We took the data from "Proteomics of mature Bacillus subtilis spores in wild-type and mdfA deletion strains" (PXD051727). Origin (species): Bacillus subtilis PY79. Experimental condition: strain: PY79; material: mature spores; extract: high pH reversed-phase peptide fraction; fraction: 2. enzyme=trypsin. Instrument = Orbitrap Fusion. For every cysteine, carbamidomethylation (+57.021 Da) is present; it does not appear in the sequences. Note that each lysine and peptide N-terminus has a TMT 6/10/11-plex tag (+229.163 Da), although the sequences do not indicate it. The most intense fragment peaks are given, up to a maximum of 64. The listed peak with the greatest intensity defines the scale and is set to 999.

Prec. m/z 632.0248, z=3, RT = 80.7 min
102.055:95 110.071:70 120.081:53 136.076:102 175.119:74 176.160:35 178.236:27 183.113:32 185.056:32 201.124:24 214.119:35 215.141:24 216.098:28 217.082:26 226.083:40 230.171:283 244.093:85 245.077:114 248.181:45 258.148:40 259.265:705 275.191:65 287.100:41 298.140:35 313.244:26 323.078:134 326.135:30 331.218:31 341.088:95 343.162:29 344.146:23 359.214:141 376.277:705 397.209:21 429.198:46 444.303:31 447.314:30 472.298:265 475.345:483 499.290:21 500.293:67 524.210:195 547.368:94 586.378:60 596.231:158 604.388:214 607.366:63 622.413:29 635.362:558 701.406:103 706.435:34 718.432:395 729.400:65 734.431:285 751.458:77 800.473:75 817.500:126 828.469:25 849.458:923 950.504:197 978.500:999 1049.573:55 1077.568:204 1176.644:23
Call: ELYVDEVVNEVK
ID confidence: 99%
Other possibilities: n/a
Theoretical neutral mass: 1893.0501 Da
Precursor mass error: +1.3 ppm
Explained intensity: 74%
Bond coverage: 11 of 11
Source protein: GTP pyrophosphokinase (relA, O54408)
Taxon: Bacillus subtilis
Peaks accounted for:
y1 376.277
y2 475.345
y3 604.388
y4 718.432
y5 817.500
b1 359.214
b2 472.298
b3 635.362
b4 734.431
b5 849.458
b6 978.500
b7 1077.568
b8 1176.644
y3-H2O 586.378
y4-NH3 701.406
y5-NH3 800.473
a1 331.218
a2 444.303
a3 607.366
a4 706.435
a6 950.504
a7 1049.573
internal VN 214.119
internal NE-CO 216.098
internal DE-CO 217.082
internal NE-H2O 226.083
internal NE 244.093
internal DE 245.077
internal VDE-H2O 326.135
internal VNE 343.162
internal VDE 344.146
imm E 102.055
imm Y 136.076
whole tag 230.171